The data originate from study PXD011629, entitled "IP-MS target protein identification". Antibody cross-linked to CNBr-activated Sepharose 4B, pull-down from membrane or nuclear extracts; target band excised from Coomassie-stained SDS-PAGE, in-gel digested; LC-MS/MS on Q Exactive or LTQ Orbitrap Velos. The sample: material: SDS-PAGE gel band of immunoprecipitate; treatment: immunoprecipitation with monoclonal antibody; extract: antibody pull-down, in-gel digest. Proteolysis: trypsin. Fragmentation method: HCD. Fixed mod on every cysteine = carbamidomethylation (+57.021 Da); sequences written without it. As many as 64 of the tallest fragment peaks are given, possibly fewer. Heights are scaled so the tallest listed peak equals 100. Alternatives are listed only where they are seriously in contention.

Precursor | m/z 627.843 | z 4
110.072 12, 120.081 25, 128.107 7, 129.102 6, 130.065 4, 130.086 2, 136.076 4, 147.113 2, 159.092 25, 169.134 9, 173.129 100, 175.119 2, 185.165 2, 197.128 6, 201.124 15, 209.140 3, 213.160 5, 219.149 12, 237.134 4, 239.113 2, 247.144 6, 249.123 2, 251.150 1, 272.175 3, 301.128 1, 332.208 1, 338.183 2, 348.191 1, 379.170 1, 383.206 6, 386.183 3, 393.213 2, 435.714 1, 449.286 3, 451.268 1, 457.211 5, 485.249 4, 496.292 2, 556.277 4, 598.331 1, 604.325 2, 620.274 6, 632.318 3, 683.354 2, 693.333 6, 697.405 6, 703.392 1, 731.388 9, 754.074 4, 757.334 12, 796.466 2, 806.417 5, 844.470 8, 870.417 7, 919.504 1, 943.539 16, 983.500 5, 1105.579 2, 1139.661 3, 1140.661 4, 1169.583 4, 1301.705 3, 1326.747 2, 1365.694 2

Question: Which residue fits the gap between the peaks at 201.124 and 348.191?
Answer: Here the gap is 147.067, a match for phenylalanine (F) with its residue mass of 147.068.

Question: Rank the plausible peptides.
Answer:
* SIFVFTHVLVPVWIIHYYM(ox)K	99%

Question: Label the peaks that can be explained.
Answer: 110.072 (imm H) | 120.081 (imm F) | 129.102 (y1-H2O) | 130.086 (y1-NH3) | 136.076 (imm Y) | 147.113 (y1) | 159.092 (imm W) | 169.134 (VP-CO internal) | 173.129 (a2) | 185.165 (VL-CO internal) | 197.128 (VP internal) | 201.124 (b2) | 209.140 (HV-CO internal) | 213.160 (VL internal) | 219.149 (FV-CO internal) | 237.134 (HV internal) | 239.113 (TH internal) | 247.144 (FV internal) | 249.123 (FT internal) | 251.150 (IH internal) | 301.128 (HY internal) | 338.183 (THV internal) | 348.191 (b3) | 379.170 (y5++) | 383.206 (PVW internal) | 386.183 (FTH internal) | 393.213 (y3-CH4SO) | 435.714 (y6++) | 449.286 (HVLV internal) | 451.268 (THVL internal) | 457.211 (y3) | 485.249 (VFTH internal) | 496.292 (PVWI internal) | 556.277 (y4-CH4SO) | 620.274 (y4) | 683.354 (y10++) | 693.333 (y5-CH4SO) | 757.334 (y5) | 806.417 (y6-CH4SO) | 870.417 (y6) | 919.504 (y7-CH4SO) | 983.500 (y7) | 1105.579 (y8-CH4SO) | 1169.583 (y8) | 1301.705 (y10-CH4SO) | 1365.694 (y10)

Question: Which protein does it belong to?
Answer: NADH dehydrogenase [ubiquinone] 1 beta subcomplex subunit 6 (NDUFB6, O95139, Homo sapiens), residues 68 to 87.